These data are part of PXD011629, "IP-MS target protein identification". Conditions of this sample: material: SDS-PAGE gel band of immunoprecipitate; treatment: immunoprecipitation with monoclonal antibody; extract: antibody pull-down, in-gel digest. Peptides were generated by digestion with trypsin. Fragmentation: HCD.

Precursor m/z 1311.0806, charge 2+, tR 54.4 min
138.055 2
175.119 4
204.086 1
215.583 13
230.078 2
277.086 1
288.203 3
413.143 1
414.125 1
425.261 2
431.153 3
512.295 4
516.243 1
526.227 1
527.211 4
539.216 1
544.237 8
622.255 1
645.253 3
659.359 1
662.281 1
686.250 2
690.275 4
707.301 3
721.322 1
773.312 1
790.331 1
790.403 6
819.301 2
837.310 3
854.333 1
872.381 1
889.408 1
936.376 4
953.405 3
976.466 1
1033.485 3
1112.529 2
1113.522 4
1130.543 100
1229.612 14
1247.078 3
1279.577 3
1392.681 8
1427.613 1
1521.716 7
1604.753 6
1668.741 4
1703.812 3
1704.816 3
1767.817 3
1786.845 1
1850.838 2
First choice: DNSNLYM[Oxidation]VM[Oxidation]EYVPGGEMFSHLR, 0.99
PTMs: oxidation on M7 and oxidation on M9; Calculated mass: 2620.1396 Da; Share of listed intensity explained: 85%; Bonds covered: 18 of 21
Peak labels:
* 175.119 = y1
* 288.203 = y2
* 425.261 = y3
* 512.295 = y4
* 659.359 = y5
* 790.403 = y6
* 976.466 = y8
* 1033.485 = y9
* 1130.543 = y10
* 1229.612 = y11
* 1392.681 = y12
* 1521.716 = y13
* 1668.741 = y14
* 1767.817 = y15
* 230.078 = b2
* 431.153 = b4
* 544.237 = b5
* 707.301 = b6
* 854.333 = b7
* 953.405 = b8
* 1112.529 = y10-H2O
* 1113.522 = y10-NH3
* 1604.753 = y14-CH4SO
* 1703.812 = y15-CH4SO
* 413.143 = b4-H2O
* 414.125 = b4-NH3
* 526.227 = b5-H2O
* 527.211 = b5-NH3
* 690.275 = b6-NH3
* 837.310 = b7-NH3
* 889.408 = b8-CH4SO
* 936.376 = b8-NH3
* 1427.613 = b12-CH4SO
* 516.243 = a5
* 277.086 = internal M[Oxidation]E
* 539.216 = internal VM[Oxidation]EY
* 1704.816 = y15-CH4SO isotope